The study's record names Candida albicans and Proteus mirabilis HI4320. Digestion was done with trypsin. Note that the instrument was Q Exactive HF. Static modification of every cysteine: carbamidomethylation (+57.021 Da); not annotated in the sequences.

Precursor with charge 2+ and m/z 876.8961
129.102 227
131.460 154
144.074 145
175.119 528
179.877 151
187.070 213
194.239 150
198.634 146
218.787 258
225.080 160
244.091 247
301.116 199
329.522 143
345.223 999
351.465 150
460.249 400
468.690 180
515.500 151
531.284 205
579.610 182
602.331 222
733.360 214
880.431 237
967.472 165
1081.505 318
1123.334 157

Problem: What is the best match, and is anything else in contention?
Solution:
1. GENEEINSFMAAN(+0.98)AVR | 98%

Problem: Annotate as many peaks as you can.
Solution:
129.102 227 ?
131.460 154 ?
144.074 145 ?
175.119 528 y1
179.877 151 ?
187.070 213 b2
194.239 150 ?
198.634 146 ?
218.787 258 ?
225.080 160 ?
244.091 247 internal-EN
301.116 199 b3
329.522 143 ?
345.223 999 y3
351.465 150 ?
460.249 400 y4
468.690 180 ?
515.500 151 ?
531.284 205 y5
579.610 182 ?
602.331 222 y6
733.360 214 y7
880.431 237 y8
967.472 165 y9
1081.505 318 y10
1123.334 157 ?

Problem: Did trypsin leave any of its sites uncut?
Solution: It has none.

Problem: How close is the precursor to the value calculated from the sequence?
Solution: The m/z calculates to 876.8965, so the error is -0.5 ppm.

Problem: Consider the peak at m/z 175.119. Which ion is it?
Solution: m/z 175.119 represents y1, namely the last residue (R), charge 1+.